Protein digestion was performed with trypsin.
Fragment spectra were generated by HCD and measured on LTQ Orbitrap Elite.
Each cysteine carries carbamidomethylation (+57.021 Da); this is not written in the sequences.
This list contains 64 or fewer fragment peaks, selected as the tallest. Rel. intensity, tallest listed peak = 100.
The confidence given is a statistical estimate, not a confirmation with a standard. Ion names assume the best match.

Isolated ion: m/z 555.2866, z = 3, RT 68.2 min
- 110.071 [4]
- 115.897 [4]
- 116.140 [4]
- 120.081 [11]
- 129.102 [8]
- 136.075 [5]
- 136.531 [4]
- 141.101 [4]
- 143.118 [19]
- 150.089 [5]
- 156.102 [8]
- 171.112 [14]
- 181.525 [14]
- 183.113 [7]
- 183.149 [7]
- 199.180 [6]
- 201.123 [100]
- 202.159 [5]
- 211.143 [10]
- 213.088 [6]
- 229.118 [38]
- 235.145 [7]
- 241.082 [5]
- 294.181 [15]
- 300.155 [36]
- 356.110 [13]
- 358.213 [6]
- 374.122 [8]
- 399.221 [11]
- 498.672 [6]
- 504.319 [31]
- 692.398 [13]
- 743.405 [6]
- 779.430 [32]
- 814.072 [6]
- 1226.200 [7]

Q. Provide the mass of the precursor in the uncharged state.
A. Multiplying (m/z − 1.00728) by 3 gives a neutral mass of 1662.838 Da.

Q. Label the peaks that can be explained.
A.
Imm-F: 120.081
y_1-H2O: 129.102
int. AV-CO: 143.118
int. AV: 171.112
int. PL-CO: 183.149
a_2: 201.123
int. PL: 211.143
b_2: 229.118
y_2: 294.181
b_3: 300.155
int. EED-H2O: 356.110
int. PLF: 358.213
int. EED: 374.122
b_4: 399.221
y_4: 504.319
y_6: 692.398
y_7: 779.430

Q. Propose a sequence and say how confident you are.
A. DIAVEEDLSSTPLFK, almost certain, 99%

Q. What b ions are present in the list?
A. b2, b3 and b4.